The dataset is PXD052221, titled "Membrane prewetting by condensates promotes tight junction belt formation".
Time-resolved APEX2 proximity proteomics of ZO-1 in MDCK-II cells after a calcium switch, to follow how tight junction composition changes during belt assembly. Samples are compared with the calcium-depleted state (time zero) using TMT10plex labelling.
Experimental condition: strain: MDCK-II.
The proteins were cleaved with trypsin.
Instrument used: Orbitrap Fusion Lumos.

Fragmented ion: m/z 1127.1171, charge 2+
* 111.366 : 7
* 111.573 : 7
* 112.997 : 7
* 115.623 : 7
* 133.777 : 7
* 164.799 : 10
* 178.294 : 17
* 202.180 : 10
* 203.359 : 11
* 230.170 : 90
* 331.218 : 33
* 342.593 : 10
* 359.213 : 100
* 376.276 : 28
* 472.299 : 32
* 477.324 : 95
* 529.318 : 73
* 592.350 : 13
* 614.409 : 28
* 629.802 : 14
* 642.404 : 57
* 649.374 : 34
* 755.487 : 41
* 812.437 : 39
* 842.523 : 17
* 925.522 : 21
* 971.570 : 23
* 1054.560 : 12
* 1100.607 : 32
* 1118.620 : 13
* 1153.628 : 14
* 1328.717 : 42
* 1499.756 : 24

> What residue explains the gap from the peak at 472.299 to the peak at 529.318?
They sit 57.019 apart, and that matches glycine (G) (residue mass 57.021).

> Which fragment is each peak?
376.276 y1 +K[+229.1629], 477.324 y2 +T, 592.350 y3 +D, 649.374 y4 +G, 812.437 y5 +Y, 925.522 y6 +L, 1054.560 y7 +E, 1153.628 y8 +V, 359.213 b1 +[+229.1629]-E, 472.299 b2 +I, 529.318 b3 +G, 642.404 b4 +L, 755.487 b5 +L, 842.523 b6 +S, 971.570 b7 +E, 1100.607 b8 +E, 1328.717 b10 +VE, 331.218 a1, 614.409 a4, 230.170 intact tag

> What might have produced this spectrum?
1. [+229.1629]-EIGLLSEEVELYGDTK[+229.1629], probability 0.99